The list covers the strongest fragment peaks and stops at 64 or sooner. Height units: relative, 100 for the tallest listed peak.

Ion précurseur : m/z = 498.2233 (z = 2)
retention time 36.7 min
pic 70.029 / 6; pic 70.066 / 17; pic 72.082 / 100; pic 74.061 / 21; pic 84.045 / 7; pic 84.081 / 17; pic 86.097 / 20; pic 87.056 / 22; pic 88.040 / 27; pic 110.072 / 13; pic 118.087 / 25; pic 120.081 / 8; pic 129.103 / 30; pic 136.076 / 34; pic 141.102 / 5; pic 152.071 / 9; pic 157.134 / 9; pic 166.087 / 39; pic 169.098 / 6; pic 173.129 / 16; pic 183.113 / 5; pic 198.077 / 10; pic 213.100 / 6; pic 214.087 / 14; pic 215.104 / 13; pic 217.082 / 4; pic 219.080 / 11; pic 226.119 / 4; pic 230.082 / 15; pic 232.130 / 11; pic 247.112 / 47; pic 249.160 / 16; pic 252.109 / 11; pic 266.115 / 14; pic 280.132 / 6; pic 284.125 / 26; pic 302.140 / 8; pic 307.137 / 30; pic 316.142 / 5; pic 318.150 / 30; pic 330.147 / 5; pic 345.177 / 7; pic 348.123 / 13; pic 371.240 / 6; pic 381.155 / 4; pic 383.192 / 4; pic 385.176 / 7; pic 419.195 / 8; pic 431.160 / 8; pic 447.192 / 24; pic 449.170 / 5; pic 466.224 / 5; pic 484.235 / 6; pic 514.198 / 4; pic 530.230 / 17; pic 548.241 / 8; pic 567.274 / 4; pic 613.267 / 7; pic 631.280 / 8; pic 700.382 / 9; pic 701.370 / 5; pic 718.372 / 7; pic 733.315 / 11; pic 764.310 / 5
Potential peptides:
- VM(ox)AETTDNV (0.99)
Theoretical neutral mass: 994.4277 Da; Mass error: +4.3 ppm; Cleavages seen: 6 of 8; Protein match: Ribonucleoside-diphosphate reductase subunit M2 B (RRM2B, Q7LG56); Location: 336-344; Taxon: Homo sapiens; Observed mass: 994.432 Da; Residues whose order the peaks leave open: V1-M2, T6-D7
Annotation:
72.082  imm V
74.061  imm T
84.045  imm E-H2O
87.056  imm N
88.040  imm D
118.087  y1
183.113  b2-CH4SO
215.104  y2-NH3
232.130  y2
247.112  b2
318.150  b3
348.123  internal M(ox)AE
383.192  b4-CH4SO
419.195  a4
447.192  b4
449.170  internal M(ox)AET
466.224  parent-CH4SO 2+
530.230  b5-H2O
548.241  b5
631.280  b6-H2O
764.310  b7

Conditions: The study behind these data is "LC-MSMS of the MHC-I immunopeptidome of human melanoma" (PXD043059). The sample comes from Homo sapiens. Experimental condition: extract: MHC class I immunoprecipitated peptides. Measurement was carried out with no protease digestion. MS/MS acquired on orbitrap.